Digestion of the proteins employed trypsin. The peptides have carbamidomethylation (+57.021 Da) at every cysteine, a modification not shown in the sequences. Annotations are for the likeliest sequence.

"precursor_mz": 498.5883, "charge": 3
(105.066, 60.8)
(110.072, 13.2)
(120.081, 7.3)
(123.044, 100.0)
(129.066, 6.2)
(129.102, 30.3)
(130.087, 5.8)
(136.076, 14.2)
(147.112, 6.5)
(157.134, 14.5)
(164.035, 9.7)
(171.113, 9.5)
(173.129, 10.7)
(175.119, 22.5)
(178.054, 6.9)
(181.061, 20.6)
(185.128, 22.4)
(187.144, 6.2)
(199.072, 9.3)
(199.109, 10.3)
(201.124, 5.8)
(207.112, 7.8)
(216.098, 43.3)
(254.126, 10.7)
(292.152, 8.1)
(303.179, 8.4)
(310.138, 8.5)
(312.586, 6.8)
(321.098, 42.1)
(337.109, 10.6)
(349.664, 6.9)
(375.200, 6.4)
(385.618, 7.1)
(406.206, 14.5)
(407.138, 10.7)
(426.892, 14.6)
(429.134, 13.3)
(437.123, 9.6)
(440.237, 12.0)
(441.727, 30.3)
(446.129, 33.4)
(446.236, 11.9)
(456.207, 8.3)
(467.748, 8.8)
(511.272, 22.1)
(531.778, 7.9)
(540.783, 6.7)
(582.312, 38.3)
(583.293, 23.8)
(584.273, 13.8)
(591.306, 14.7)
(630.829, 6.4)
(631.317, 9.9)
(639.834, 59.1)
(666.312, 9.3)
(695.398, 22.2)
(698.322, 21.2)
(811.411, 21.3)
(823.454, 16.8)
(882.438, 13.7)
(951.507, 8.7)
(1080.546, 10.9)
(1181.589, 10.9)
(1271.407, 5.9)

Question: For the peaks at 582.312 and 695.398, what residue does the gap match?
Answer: With a residue mass of 113.084, leucine or isoleucine (L/I) matches the gap of 113.086.

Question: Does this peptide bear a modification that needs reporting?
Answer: No.

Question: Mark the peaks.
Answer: {"175.119": "y1 +R", "303.179": "y2 +Q", "440.237": "y3 +H", "511.272": "y4 +A", "582.312": "y5 +A", "695.398": "y6 +L", "823.454": "y7 +Q", "951.507": "y8 +Q", "1080.546": "y9 +E", "540.783": "y9 2+", "1181.589": "y10 +T", "591.306": "y10 2+", "639.834": "y11 2+ +P", "426.892": "y11 3+", "216.098": "b2 +SQ", "467.748": "y8-NH3 2+", "531.778": "y9-H2O 2+", "630.829": "y11-H2O 2+", "631.317": "y11-NH3 2+", "199.072": "b2-NH3", "456.207": "int. QPTE", "110.072": "imm. H"}

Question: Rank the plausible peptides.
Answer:
1. SQPTEQQLAAHQR (99%)